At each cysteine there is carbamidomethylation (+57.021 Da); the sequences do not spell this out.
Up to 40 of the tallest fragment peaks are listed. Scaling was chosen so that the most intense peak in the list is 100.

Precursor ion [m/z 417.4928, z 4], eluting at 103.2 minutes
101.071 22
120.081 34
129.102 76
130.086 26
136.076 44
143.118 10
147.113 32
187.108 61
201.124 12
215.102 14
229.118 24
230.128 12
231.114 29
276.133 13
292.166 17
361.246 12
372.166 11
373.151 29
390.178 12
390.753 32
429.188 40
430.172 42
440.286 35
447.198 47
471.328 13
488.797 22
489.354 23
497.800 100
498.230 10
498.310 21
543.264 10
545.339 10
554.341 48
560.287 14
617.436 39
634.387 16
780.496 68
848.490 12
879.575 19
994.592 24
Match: QFNGLLDVYKKTLK
Est. probability: 0.50
Runners-up: QFNGLIDVYKKTLK (0.50)
The I/L forms fit the peaks equally well.
Fragment assignments (top candidate): y1 at 147.113, y3 at 361.246, y5 at 617.436, y6 at 780.496, y6++ at 390.753, y7++ at 440.286, y8 at 994.592, y8++ at 497.800, y9++ at 554.341, b2 at 276.133, b3 at 390.178, b4 at 447.198, b5 at 560.287, y1-H2O at 129.102, y1-NH3 at 130.086, y4-H2O at 471.328, y8-H2O++ at 488.797, y9-H2O++ at 545.339, b3-H2O at 372.166, b3-NH3 at 373.151, b4-H2O at 429.188, b4-NH3 at 430.172, a1 at 101.071, internal-DV-CO at 187.108, internal-LD-CO at 201.124, internal-DV at 215.102, internal-LD at 229.118, internal-YK at 292.166, immonium F at 120.081, immonium Y at 136.076

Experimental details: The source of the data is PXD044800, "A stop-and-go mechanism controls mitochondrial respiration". Species sampled: Saccharomyces cerevisiae. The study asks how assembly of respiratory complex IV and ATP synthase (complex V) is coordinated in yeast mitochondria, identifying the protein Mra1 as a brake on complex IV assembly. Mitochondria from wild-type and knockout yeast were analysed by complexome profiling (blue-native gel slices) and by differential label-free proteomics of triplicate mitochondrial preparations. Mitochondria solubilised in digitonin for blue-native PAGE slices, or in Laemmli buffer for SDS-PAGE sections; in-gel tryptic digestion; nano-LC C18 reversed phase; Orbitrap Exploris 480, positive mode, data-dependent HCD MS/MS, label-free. Conditions of this sample: material: mitochondria. Digestion of the proteins employed trypsin. Acquisition instrument: Orbitrap Exploris 480.